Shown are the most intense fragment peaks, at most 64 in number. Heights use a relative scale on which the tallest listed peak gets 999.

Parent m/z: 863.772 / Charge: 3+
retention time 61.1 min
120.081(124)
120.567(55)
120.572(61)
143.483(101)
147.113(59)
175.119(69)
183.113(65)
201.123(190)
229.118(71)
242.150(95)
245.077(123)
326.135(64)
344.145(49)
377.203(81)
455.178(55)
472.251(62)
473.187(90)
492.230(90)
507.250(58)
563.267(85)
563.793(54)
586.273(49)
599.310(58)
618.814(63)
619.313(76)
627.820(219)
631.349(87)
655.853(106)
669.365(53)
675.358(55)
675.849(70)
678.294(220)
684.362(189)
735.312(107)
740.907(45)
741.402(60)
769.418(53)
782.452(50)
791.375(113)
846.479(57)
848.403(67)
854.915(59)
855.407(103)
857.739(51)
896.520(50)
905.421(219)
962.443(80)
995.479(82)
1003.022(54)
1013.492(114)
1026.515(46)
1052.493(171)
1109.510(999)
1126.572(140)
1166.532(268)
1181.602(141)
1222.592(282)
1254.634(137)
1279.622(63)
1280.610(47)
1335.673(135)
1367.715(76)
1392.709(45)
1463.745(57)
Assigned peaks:
120.081 imm F
147.113 y1+
201.123 a2+
229.118 b2+
242.150 int(QL)
245.077 int(DE)
326.135 b3-H2O+
344.145 b3+
377.203 y3+
455.178 b4-H2O+
473.187 b4+
492.230 y4+
507.250 b8++
563.267 y5+
563.793 b9++
586.273 b5+
618.814 b10-H2O++
619.313 b10-H2O++ isotope
627.820 b10++
675.358 b11-H2O++
675.849 b11-NH3++
678.294 y6+
684.362 b11++
740.907 b12++
741.402 b12++ isotope
769.418 b13++
791.375 y7+
905.421 y8+
995.479 b8-H2O+
1013.492 b8+
1052.493 y9+
1109.510 y10+
1126.572 b9+
1222.592 y11+
1254.634 b10+
1335.673 y12+
1367.715 b11+
1463.745 y13+
Leading candidate: EVDEINK[Carbamidomethyl]QLQLLGFNIDADTEK
Estimated probability: 70%

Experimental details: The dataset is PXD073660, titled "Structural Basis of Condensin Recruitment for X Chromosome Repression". Sample source (organism): Caenorhabditis elegans. Recorded for this sample: treatment: BS3 cross-linking; dose: 0.5 mM BS3; extract: in-gel trypsin digest of cross-linked bands. The proteins underwent trypsin digestion. The mass spectrometer used for acquisition was Orbitrap Ascend.